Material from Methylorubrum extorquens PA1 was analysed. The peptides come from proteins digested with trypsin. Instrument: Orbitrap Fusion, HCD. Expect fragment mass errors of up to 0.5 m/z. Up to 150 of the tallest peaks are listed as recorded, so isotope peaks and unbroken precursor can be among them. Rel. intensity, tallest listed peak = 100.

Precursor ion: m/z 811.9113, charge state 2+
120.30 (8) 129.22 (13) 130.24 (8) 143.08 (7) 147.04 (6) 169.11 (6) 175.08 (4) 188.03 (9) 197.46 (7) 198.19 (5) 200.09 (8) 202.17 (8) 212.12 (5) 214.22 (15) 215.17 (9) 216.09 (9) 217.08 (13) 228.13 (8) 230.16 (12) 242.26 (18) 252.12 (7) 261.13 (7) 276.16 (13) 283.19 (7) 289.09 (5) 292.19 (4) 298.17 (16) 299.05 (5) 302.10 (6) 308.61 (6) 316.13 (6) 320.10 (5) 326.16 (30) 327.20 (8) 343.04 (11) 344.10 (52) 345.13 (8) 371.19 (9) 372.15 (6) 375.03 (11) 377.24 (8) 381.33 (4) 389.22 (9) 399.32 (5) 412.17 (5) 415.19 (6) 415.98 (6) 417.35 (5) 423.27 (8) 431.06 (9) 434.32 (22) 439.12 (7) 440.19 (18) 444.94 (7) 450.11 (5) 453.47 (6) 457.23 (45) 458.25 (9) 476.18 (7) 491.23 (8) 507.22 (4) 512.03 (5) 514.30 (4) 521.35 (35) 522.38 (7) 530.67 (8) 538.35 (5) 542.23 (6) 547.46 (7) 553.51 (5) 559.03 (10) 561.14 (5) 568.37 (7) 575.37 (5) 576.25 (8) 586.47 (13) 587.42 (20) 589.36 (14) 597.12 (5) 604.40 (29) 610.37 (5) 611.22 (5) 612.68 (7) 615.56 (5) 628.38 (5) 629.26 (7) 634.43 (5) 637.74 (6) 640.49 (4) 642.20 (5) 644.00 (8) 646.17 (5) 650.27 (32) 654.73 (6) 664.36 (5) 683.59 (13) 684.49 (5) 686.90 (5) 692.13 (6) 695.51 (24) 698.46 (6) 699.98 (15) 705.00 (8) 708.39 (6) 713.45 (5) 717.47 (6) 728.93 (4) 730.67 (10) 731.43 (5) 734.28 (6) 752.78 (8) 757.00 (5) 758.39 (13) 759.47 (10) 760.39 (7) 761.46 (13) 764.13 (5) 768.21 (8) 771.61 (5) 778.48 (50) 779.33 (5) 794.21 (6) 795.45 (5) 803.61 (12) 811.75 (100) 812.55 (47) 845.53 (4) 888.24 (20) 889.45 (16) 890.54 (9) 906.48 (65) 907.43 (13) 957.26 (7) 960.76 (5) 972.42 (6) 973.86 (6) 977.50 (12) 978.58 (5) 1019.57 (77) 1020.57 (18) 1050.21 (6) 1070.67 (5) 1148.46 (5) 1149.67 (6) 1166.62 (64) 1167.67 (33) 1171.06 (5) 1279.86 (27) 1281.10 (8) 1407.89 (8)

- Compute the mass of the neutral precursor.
  1621.808 Da, obtained as 2 × (m/z − 1.00728).

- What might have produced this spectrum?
  1. NTQLFLQQESGTTR - 99%

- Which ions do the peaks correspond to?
  175.08 -> y1+ | 276.16 -> y2+ | 377.24 -> y3+ | 434.32 -> y4+ | 521.35 -> y5+ | 650.27 -> y6+ | 778.48 -> y7+ | 906.48 -> y8+ | 1019.57 -> y9+ | 1166.62 -> y10+ | 1279.86 -> y11+ | 640.49 -> y11++ | 1407.89 -> y12+ | 216.09 -> b2+ | 344.10 -> b3+ | 457.23 -> b4+ | 604.40 -> b5+ | 717.47 -> b6+ | 845.53 -> b7+ | 417.35 -> y4-NH3+ | 1149.67 -> y10-NH3+ | 198.19 -> b2-H2O+ | 326.16 -> b3-H2O+ | 440.19 -> b4-NH3+ | 587.42 -> b5-NH3+ | 316.13 -> a3+ | 458.25 -> b4+ iso1 | 522.38 -> y5+ iso1 | 779.33 -> y7+ iso1 | 907.43 -> y8+ iso1 | 1020.57 -> y9+ iso1 | 1167.67 -> y10+ iso1